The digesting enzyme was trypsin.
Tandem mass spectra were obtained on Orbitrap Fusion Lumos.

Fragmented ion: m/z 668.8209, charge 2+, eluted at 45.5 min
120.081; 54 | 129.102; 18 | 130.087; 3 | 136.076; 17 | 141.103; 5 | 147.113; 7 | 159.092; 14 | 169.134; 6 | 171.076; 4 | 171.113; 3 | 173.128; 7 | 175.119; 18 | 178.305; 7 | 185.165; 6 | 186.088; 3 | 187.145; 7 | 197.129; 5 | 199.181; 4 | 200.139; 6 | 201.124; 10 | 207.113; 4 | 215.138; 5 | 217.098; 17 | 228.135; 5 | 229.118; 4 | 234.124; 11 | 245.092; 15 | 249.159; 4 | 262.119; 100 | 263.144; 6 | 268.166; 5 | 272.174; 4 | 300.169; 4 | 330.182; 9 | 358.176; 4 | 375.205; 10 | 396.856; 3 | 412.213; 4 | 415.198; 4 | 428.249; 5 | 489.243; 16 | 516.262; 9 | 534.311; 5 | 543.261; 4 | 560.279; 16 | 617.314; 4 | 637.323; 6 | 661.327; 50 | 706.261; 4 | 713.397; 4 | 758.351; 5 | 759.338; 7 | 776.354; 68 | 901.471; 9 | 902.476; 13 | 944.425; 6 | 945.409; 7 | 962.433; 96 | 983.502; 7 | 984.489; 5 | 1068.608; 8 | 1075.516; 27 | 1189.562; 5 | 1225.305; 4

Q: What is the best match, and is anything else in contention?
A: FNIWDTAGQER - 99%

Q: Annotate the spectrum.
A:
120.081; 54 Imm-F | 129.102; 18 none | 130.087; 3 none | 136.076; 17 none | 141.103; 5 none | 147.113; 7 none | 159.092; 14 Imm-W | 169.134; 6 none | 171.076; 4 none | 171.113; 3 none | 173.128; 7 none | 175.119; 18 y(1)+ | 178.305; 7 none | 185.165; 6 none | 186.088; 3 int(GQ) | 187.145; 7 none | 197.129; 5 none | 199.181; 4 none | 200.139; 6 int(NI-CO) | 201.124; 10 none | 207.113; 4 none | 215.138; 5 none | 217.098; 17 none | 228.135; 5 int(NI) | 229.118; 4 none | 234.124; 11 a(2)+ | 245.092; 15 b(2)-NH3+ | 249.159; 4 none | 262.119; 100 b(2)+ | 263.144; 6 none | 268.166; 5 none | 272.174; 4 int(IW-CO) | 300.169; 4 int(IW) | 330.182; 9 none | 358.176; 4 b(3)-NH3+ | 375.205; 10 b(3)+ | 396.856; 3 none | 412.213; 4 none | 415.198; 4 y(3)-NH3+ | 428.249; 5 none | 489.243; 16 y(4)+ | 516.262; 9 none | 534.311; 5 none | 543.261; 4 none | 560.279; 16 y(5)+ | 617.314; 4 none | 637.323; 6 none | 661.327; 50 y(6)+ | 706.261; 4 none | 713.397; 4 none | 758.351; 5 none | 759.338; 7 none | 776.354; 68 y(7)+ | 901.471; 9 none | 902.476; 13 none | 944.425; 6 y(8)-H2O+ | 945.409; 7 y(8)-NH3+ | 962.433; 96 y(8)+ | 983.502; 7 none | 984.489; 5 none | 1068.608; 8 none | 1075.516; 27 y(9)+ | 1189.562; 5 y(10)+ | 1225.305; 4 none

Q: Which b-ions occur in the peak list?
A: b2 and b3.

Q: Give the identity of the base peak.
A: m/z 262.119 is labelled b(2)+, which refers to the first 2 residues (FN), charge 1+.

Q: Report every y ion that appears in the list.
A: y1, y4, y5, y6, y7, y8, y9 and y10.

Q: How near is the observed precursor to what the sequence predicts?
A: theoretical_mz=668.8177; error=+4.8 ppm.